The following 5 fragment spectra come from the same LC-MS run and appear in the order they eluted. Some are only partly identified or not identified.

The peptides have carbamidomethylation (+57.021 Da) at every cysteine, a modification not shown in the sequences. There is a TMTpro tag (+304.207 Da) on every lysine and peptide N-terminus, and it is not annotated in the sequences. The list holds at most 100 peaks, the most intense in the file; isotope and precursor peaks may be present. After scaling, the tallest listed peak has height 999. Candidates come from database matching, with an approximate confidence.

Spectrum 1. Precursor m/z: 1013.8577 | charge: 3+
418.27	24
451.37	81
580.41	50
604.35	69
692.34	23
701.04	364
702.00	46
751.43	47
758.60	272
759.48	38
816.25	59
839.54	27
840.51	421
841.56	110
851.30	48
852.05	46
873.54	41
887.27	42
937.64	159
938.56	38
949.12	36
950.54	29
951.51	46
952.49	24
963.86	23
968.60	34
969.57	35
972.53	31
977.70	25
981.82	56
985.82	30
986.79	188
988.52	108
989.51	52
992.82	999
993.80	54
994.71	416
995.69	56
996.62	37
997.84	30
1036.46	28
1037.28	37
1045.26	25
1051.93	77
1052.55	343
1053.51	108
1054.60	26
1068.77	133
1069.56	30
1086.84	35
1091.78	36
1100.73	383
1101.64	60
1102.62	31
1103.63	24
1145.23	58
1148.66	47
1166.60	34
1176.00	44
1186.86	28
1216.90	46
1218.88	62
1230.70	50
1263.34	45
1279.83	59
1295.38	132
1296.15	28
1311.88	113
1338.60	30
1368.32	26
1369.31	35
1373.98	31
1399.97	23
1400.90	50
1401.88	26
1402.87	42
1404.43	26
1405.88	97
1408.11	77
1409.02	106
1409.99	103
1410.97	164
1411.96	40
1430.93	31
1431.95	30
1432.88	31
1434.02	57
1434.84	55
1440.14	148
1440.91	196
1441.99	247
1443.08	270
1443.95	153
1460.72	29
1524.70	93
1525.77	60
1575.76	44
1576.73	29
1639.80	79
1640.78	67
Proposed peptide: LGEM(ox)WN(deam)NTAADDKQPYEK
Match confidence: 95%
Elemental formula: C115[13C]21H210N26[15N]6O43S; Theoretical neutral mass: 3038.5477 Da; Species: Homo sapiens; Observed mass: 3038.551 Da; Order taken from the database: G2-E3, W5-N6, T8-A9, A10-D11, P15-Y16
Marked peaks: 418.27 = b1+, 451.37 = y1+, 580.41 = y2+, 604.35 = b3+, 701.04 = y6++, 751.43 = b4+, 758.60 = y7++, 840.51 = y4+, 841.56 = y4+ iso1, 937.64 = y11++ or b5+, 950.54 = y5-H2O+, 951.51 = y5-NH3+, 952.49 = y5-NH3+ iso1, 968.60 = y5+, 994.71 = y12++, 1052.55 = b6+, 1053.51 = b6+ iso1, 1100.73 = b14++, 1145.23 = y14++, 1166.60 = b7+, 1230.70 = b16++, 1295.38 = b17++, 1311.88 = y17++, 1338.60 = b9+, 1400.90 = y6+, 1401.88 = y6+ iso1, 1524.70 = b11+, 1525.77 = b11+ iso1, 1639.80 = b12+, 1640.78 = b12+ iso1

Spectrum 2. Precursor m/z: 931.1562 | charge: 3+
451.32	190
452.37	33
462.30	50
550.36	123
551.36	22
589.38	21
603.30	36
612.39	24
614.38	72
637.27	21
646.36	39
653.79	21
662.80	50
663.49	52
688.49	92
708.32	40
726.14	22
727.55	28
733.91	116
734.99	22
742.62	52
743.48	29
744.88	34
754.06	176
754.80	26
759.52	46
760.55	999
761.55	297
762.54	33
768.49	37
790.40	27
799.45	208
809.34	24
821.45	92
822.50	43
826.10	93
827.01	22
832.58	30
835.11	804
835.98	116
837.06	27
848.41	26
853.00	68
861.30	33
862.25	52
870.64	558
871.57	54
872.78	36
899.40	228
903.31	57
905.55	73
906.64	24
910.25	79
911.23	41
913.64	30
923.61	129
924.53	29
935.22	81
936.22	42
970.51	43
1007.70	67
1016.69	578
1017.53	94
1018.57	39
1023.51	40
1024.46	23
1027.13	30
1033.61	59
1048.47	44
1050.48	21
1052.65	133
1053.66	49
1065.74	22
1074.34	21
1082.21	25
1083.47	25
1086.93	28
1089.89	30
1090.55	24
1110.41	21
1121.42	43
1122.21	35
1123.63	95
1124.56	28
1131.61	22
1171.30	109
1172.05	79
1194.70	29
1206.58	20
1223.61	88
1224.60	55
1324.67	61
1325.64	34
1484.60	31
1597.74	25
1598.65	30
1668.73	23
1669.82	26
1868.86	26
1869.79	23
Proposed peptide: GCDALN(deam)SSLTCLAAEYPIVK
Match confidence: 95%
Elemental formula: C109[13C]14H201N25[15N]4O39S2; Theoretical neutral mass: 2790.4429 Da; Species: Homo sapiens; Observed mass: 2790.447 Da; Order taken from the database: G1-D3, N6-S7, S8-L9
Marked peaks: 451.32 = y1+, 452.37 = y1+ iso1, 550.36 = y2+, 551.36 = y2+ iso1, 637.27 = b3+, 662.80 = b10++, 663.49 = y3+, 708.32 = b4+, 733.91 = b11-H2O++, 760.55 = y4+, 761.55 = y4+ iso1, 799.45 = b12++, 821.45 = b5+, 822.50 = b5+ iso1, 826.10 = b13-H2O++, 835.11 = b13++, 870.64 = b14++, 905.55 = y5-H2O+, 923.61 = y5+, 924.53 = y5+ iso1, 935.22 = b15++, 1016.69 = b16++, 1023.51 = b7+, 1024.46 = b7+ iso1, 1052.65 = y6+, 1053.66 = y6+ iso1, 1123.63 = y7+, 1124.56 = y7+ iso1, 1171.30 = b19++, 1194.70 = y8+, 1223.61 = b9+, 1224.60 = b9+ iso1, 1324.67 = b10+, 1325.64 = b10+ iso1, 1484.60 = b11+, 1597.74 = b12+, 1598.65 = b12+ iso1, 1668.73 = b13+, 1669.82 = b13+ iso1, 1868.86 = b15+, 1869.79 = b15+ iso1

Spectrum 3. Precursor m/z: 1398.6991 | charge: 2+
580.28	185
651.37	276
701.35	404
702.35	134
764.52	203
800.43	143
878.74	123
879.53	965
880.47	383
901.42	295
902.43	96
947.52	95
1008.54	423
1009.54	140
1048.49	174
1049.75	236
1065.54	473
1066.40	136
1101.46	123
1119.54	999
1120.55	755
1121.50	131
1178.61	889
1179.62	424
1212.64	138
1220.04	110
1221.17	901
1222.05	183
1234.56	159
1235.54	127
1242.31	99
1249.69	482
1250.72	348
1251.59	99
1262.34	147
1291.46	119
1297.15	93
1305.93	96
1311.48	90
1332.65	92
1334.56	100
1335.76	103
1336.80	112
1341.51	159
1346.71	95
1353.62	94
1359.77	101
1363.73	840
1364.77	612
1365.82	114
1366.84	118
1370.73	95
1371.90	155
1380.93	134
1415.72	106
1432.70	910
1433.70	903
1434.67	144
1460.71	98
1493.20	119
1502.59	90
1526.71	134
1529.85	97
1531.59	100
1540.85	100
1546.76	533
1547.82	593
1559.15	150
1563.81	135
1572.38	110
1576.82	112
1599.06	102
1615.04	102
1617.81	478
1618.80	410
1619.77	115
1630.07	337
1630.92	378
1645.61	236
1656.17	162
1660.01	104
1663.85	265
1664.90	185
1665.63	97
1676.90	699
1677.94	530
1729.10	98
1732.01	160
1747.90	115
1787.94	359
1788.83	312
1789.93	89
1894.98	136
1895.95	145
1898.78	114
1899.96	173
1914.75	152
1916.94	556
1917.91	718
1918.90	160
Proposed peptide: AGFALDEGIANPTDAFTVFYSER picked at isotope +1
Match confidence: 99%
Elemental formula: C121[13C]7H188N28[15N]2O40; Theoretical neutral mass: 2794.3775 Da; Species: Homo sapiens; Observed mass: 2795.384 Da (M+1 peak); Order taken from the database: A1-F3, F19-R23
Marked peaks: 580.28 = b3+, 651.37 = b4+, 701.35 = y5+, 702.35 = y5+ iso1, 764.52 = b5+, 800.43 = y6+, 879.53 = b6+, 880.47 = b6+ iso1, 901.42 = y7+, 902.43 = y7+ iso1, 1008.54 = b7+, 1009.54 = b7+ iso1, 1048.49 = y8+, 1065.54 = b8+, 1066.40 = b8+ iso1, 1119.54 = y9+, 1120.55 = y9+ iso1, 1178.61 = b9+, 1179.62 = b9+ iso1, 1234.56 = y10+, 1235.54 = y10+ iso1, 1249.69 = b10+, 1250.72 = b10+ iso1, 1335.76 = y11+ or a11+, 1346.71 = b11-NH3+, 1363.73 = b11+, 1364.77 = b11+ iso1, 1415.72 = y12-NH3+, 1432.70 = y12+, 1433.70 = y12+ iso1, 1460.71 = b12+, 1546.76 = y13+, 1547.82 = y13+ iso1, 1617.81 = y14+, 1618.80 = y14+ iso1, 1676.90 = b14+, 1677.94 = b14+ iso1, 1747.90 = b15+, 1787.94 = y16+, 1788.83 = y16+ iso1, 1894.98 = b16+, 1895.95 = b16+ iso1, 1916.94 = y17+, 1917.91 = y17+ iso1

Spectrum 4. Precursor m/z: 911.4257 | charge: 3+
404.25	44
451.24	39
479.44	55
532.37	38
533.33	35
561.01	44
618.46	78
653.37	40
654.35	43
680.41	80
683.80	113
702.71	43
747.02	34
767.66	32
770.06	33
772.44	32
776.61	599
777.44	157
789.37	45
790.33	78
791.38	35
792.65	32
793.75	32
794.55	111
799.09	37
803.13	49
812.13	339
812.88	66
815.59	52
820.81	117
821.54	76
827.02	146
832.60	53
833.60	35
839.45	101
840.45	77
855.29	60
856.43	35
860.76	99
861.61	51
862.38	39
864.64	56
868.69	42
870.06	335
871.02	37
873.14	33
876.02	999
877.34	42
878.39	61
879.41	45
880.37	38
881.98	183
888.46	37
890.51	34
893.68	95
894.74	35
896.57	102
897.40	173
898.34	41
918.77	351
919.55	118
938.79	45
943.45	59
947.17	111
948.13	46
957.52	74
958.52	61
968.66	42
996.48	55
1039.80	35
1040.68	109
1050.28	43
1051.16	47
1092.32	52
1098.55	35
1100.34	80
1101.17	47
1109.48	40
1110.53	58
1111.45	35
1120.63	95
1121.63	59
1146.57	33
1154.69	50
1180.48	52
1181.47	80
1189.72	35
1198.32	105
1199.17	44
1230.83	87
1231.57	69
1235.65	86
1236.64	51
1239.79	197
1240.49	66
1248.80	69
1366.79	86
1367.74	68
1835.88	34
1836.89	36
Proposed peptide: VYINYYDMNAANVGWNN(deam)STFA
Match confidence: 45%
Next best: VYINYYDMNAANVGWN(deam)NSTFA, 45%
Positional isomers that this scan does not fully resolve.
Species: Homo sapiens; Observed mass: 2731.255 Da
Marked peaks, taking the likeliest candidate: 404.25 = b1+, 654.35 = y6+, 680.41 = b3+, 683.80 = b8++ or y13++, 776.61 = b10++, 794.55 = b4+, 812.13 = b11++, 897.40 = y8+, 898.34 = y8+ iso1, 918.77 = b13++, 947.17 = b14++, 957.52 = b5+, 996.48 = y9+, 1110.53 = y10+, 1111.45 = y10+ iso1, 1120.63 = b6+, 1121.63 = b6+ iso1, 1154.69 = b17++, 1181.47 = y11+, 1198.32 = b18++, 1235.65 = b7+, 1236.64 = b7+ iso1, 1239.79 = b19-H2O++, 1248.80 = b19++, 1366.79 = b8+ or y13+, 1835.88 = b13+, 1836.89 = b13+ iso1

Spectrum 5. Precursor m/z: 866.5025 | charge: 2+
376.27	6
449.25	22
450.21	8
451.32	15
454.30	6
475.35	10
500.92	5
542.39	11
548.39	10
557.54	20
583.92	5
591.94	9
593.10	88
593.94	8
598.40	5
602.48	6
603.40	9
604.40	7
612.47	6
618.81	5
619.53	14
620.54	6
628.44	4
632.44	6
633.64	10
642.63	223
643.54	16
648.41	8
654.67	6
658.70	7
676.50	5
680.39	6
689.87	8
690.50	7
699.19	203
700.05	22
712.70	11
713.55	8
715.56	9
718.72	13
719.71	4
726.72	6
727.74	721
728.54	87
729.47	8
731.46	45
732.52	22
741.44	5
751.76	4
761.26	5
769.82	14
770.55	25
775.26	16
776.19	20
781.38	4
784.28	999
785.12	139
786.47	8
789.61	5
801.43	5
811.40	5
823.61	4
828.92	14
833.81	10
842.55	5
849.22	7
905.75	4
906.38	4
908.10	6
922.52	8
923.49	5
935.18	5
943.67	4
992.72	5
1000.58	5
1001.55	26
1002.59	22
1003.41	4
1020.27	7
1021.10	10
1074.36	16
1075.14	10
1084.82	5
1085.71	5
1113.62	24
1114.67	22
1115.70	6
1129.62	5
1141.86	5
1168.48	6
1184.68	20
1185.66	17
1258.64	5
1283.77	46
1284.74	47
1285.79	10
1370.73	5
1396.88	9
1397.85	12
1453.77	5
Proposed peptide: AVQQPDGLAVLGIF
Match confidence: 90%
Elemental formula: C74[13C]7H131N17[15N]2O22; Theoretical neutral mass: 1730.9892 Da; Species: Homo sapiens; Observed mass: 1730.990 Da; Order taken from the database: A1-Q4, P5-L8, A9-V10, L11-F14
Marked peaks: 449.25 = y4+, 450.21 = y4+ iso1, 731.46 = b4+, 1001.55 = y10+, 1113.62 = b8+, 1283.77 = b10+, 1284.74 = b10+ iso1

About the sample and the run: The specimen is from Homo sapiens. The sample: material: retina (macular punch inferior to fovea); mixed in multiplex: post-mortem interval 12 h and 18 h, 7 donors; fraction: high pH fraction 27% acetonitrile. enzyme=trypsin. The mass spectrometer used was Orbitrap Eclipse, with CID as the fragmentation method. Expect fragment mass errors of up to 0.5 m/z.